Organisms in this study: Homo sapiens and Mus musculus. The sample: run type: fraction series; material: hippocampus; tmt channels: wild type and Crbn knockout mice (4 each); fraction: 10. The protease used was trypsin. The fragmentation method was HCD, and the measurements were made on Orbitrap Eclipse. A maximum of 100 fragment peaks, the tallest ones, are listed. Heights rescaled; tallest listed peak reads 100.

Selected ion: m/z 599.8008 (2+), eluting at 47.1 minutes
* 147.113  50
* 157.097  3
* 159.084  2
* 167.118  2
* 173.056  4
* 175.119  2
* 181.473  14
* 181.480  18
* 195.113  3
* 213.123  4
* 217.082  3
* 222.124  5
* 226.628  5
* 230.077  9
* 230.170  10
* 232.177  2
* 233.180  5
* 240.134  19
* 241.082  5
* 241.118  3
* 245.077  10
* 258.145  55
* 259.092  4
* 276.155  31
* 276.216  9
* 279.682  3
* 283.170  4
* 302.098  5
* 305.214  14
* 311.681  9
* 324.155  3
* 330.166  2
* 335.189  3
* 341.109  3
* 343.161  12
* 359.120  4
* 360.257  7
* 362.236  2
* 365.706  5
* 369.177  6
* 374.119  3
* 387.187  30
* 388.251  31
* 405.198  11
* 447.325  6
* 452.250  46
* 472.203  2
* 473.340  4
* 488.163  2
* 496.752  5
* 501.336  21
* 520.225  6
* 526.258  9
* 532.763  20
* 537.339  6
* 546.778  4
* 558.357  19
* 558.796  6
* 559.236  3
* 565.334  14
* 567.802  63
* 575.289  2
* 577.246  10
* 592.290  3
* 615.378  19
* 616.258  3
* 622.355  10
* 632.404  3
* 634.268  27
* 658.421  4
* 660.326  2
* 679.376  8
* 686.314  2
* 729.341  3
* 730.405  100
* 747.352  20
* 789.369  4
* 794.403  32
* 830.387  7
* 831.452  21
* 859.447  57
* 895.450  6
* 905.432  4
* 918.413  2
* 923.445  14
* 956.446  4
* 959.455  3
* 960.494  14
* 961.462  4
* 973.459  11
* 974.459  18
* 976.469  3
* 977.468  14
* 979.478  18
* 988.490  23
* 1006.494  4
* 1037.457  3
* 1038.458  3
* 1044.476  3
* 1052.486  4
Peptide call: [TMTpro]-M[Oxidation]IGGDEAVS, very low; or [TMTpro]-M[Oxidation]GIGDEAVS, very low
Two adjacent residues could be the other way round.
Peak annotations (top candidate):
730.405: b5-CH4SO
567.802: prec-CH4SO^2+
859.447: b6-CH4SO
258.145: y3-H2O
452.250: b1
794.403: b5
276.155: y3
387.187: y4-H2O
634.268: y7
501.336: b2-CH4SO
747.352: y8
615.378: b4-CH4SO
558.357: b3-CH4SO
305.214: whole tag
923.445: b6
565.334: b2
343.161: internal-IGGD
405.198: y4
577.246: y6
622.355: b3
230.077: internal-GGD
679.376: b4
895.450: a6
520.225: y5
537.339: a2
302.098: internal-GDE
905.432: b6-H2O
359.120: internal-GGDE
976.469: b7-H2O
559.236: y6-H2O
729.341: y8-H2O
616.258: y7-H2O